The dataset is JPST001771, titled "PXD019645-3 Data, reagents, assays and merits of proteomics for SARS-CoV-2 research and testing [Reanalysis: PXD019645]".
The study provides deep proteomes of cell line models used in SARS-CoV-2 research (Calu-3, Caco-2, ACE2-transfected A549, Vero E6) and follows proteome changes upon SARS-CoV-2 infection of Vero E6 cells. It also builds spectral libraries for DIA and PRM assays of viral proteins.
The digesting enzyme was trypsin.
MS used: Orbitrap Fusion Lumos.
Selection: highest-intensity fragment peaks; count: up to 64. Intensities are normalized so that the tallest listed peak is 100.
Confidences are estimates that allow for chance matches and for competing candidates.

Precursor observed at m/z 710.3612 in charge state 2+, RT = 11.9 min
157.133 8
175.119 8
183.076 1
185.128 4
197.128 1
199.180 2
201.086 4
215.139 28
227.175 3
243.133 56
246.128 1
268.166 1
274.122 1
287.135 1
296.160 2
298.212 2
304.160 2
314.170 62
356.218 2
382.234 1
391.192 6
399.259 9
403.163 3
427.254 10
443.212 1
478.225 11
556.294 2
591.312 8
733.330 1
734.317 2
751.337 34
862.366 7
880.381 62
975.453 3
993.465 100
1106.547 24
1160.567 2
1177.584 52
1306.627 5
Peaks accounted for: 175.12 y1+; 304.16 y2+; 391.19 y3+; 478.23 y4+; 591.31 y5+; 751.34 y6+; 880.38 y7+; 993.47 y8+; 1106.55 y9+; 1177.58 y10+; 1306.63 y11+; 243.13 b2+; 314.17 b3+; 427.25 b4+; 287.14 y2-NH3+; 733.33 y6-H2O+; 734.32 y6-NH3+; 862.37 y7-H2O+; 975.45 y8-H2O+; 1160.57 y10-NH3+; 296.16 b3-H2O+; 215.14 a2+; 399.26 a4+; 157.13 int(AI-CO); 183.08 int(EA-H2O); 185.13 int(AI); 199.18 int(IL-CO); 201.09 int(EA); 227.18 int(IL); 246.13 int(C[+57.0215]L-CO); 274.12 int(C[+57.0215]L); 298.21 int(AIL); 356.22 int(ILE); 403.16 int(LEC[+57.0215])
Peptide call: IEAILEC[+57.0215]LSSER
Confidence: high
Close rivals: none
Mods: carbamidomethylation on C7
Intensity explained: 99%
Bonds covered: 11 of 11
Neutral mass: 1418.708 Da